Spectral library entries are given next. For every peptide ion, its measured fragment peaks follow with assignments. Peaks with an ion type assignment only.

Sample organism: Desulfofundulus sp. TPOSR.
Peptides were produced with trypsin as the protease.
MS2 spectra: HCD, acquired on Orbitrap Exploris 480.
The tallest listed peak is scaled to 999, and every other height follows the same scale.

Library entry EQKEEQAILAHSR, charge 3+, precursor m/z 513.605
583.333(999) = y5; 470.249(684) = y4; 399.211(267) = y3;
696.416(250) = y6; 825.376(219) = b7-H2O; 175.120(178) = y1;
641.349(148) = y11 2+; 110.072(143) = immonium H; 507.598(141) = precursor-H2O 3+;
843.384(124) = b7; 292.175(118) = y5 2+; 200.109(114) = y3 2+;
767.452(106) = y7; 754.339(105) = b6-H2O; 626.279(100) = b5-H2O;
568.289(89) = y10-H2O 2+; 938.468(82) = b8-H2O; 240.100(76) = b2-H2O;
262.154(74) = y2
Estimated probability: 99%